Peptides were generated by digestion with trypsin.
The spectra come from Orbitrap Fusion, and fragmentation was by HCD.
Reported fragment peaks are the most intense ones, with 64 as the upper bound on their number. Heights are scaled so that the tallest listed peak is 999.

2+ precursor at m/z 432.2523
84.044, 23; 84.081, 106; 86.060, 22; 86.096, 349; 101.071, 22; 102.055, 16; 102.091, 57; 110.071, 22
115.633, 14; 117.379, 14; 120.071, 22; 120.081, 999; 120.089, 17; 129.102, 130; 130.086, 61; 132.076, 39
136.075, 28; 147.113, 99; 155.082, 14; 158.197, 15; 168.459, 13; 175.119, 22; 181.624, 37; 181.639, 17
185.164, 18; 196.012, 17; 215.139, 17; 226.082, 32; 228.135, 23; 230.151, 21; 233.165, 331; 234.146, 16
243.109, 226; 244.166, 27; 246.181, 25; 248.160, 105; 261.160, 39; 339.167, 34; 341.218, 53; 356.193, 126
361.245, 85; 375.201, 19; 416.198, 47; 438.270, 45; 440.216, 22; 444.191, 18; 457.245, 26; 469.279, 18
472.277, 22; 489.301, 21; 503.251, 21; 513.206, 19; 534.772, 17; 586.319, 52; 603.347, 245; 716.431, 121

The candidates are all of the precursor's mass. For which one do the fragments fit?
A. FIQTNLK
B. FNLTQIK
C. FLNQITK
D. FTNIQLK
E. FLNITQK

Option: C; peptide: FLNQITK.

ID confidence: 0.99
Annotated peaks:
  84.044 imm. Q-NH3
  84.081 imm. K-NH3
  86.096 imm. L/I
  101.071 imm. Q
  120.081 imm. F
  129.102 y1-H2O
  130.086 y1-NH3
  147.113 y1
  215.139 internal IT
  228.135 internal LN
  230.151 y2-H2O
  233.165 a2
  243.109 internal NQ
  248.160 y2
  261.160 b2
  356.193 internal LNQ
  361.245 y3
  375.201 b3
  469.279 internal LNQI
  472.277 y4-NH3
  489.301 y4
  586.319 y5-NH3
  603.347 y5
  716.431 y6